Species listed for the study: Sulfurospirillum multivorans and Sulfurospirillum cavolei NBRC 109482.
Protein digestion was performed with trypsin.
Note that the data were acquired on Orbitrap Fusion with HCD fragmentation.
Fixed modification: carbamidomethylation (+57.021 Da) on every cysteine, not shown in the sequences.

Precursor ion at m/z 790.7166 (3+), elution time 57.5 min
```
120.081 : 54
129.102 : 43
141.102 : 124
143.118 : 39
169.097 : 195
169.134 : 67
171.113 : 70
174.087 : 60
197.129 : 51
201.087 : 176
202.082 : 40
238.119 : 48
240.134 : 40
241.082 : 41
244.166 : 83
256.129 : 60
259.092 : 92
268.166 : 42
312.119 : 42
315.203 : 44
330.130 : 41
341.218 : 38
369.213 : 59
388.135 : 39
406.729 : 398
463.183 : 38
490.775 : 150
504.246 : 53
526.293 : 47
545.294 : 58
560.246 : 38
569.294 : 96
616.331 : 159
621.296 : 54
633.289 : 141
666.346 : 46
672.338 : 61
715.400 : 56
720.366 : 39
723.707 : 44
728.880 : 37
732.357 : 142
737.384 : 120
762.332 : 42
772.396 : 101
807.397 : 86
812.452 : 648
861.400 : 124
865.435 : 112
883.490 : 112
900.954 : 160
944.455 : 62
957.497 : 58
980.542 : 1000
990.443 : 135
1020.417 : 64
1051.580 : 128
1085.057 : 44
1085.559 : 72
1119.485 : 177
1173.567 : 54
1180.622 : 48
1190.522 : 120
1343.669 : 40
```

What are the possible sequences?
VAFGEEVEEEAEAPAPVATEAPK
Estimated probability: 99%
Close rivals: none in contention

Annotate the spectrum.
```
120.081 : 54 Imm-F
129.102 : 43 y1-H2O
141.102 : 124 int AP-CO
143.118 : 39 a2
169.097 : 195 int AP
169.134 : 67 int PV-CO
171.113 : 70 b2
174.087 : 60 none
197.129 : 51 int PV
201.087 : 176 int EA
202.082 : 40 none
238.119 : 48 none
240.134 : 40 int APA
241.082 : 41 int EE-H2O
244.166 : 83 y2
256.129 : 60 none
259.092 : 92 int EE
268.166 : 42 int APV
312.119 : 42 int EEA-H2O
315.203 : 44 y3
330.130 : 41 int EEA
341.218 : 38 none
369.213 : 59 int PVAT
388.135 : 39 int EEE
406.729 : 398 y8++
463.183 : 38 int FGEE
490.775 : 150 y10++
504.246 : 53 b5
526.293 : 47 y11++
545.294 : 58 y5
560.246 : 38 none
569.294 : 96 int PVATEA
616.331 : 159 y6
621.296 : 54 none
633.289 : 141 b6
666.346 : 46 none
672.338 : 61 none
715.400 : 56 y7
720.366 : 39 none
723.707 : 44 none
728.880 : 37 none
732.357 : 142 b7
737.384 : 120 none
762.332 : 42 none
772.396 : 101 none
807.397 : 86 none
812.452 : 648 y8
861.400 : 124 b8
865.435 : 112 none
883.490 : 112 y9
900.954 : 160 none
944.455 : 62 none
957.497 : 58 none
980.542 : 1000 y10
990.443 : 135 b9
1020.417 : 64 none
1051.580 : 128 y11
1085.057 : 44 none
1085.559 : 72 none
1119.485 : 177 b10
1173.567 : 54 none
1180.622 : 48 y12
1190.522 : 120 b11
1343.669 : 40 none
```

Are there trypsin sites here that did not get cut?
Missed cleavages: none.

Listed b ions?
b2, b5, b6, b7, b8, b9, b10 and b11.

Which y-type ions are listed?
y2, y3, y5, y6, y7, y8, y9, y10, y11 and y12.